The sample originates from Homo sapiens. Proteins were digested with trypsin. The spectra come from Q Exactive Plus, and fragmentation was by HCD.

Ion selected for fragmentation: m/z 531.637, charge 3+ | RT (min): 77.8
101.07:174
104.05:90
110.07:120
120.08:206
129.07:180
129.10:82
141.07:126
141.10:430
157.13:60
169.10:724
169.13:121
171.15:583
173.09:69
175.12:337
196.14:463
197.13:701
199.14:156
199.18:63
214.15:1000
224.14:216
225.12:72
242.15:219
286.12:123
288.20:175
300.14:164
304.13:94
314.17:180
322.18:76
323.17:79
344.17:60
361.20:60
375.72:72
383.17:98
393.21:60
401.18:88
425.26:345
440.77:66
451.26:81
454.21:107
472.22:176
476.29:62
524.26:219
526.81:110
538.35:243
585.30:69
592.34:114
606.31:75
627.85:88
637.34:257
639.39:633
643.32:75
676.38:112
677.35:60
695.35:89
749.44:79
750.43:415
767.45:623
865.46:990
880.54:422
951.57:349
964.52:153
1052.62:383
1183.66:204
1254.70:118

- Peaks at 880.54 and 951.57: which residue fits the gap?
  The separation is 71.03, consistent with alanine (A) at residue mass 71.04.

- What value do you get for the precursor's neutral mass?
  That works out to 1591.889 Da: (m/z − 1.00728) × 3.

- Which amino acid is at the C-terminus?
  Arginine (R).

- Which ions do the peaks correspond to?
  175.12 is y1 | 288.20 is y2 | 425.26 is y3 | 538.35 is y4 | 639.39 is y5 | 767.45 is y6 | 880.54 is y7 | 440.77 is y7^2 | 951.57 is y8 | 476.29 is y8^2 | 1052.62 is y9 | 526.81 is y9^2 | 1183.66 is y10 | 592.34 is y10^2 | 1254.70 is y11 | 627.85 is y11^2 | 676.38 is y12^2 | 451.26 is y12^3 | 242.15 is b2 | 749.44 is y6-18 | 750.43 is y6-17 | 375.72 is y6-17^2 | 224.14 is b2-18 | 225.12 is b2-17 | 322.18 is b3-17 | 393.21 is b4-17 | 695.35 is b7-18 | 101.07 is a1 | 214.15 is a2 | 141.10 is PA-28 internal | 169.10 is PA internal | 173.09 is TA internal | 286.12 is AMT-18 internal | 300.14 is PAM internal | 304.13 is AMT internal | 401.18 is PAMT internal | 472.22 is PAMTA internal | 585.30 is PAMTAL internal | 104.05 is immonium M | 110.07 is immonium H

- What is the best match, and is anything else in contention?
  QLPAMTALQTLHLR
Probability: 99%
Also possible: n/a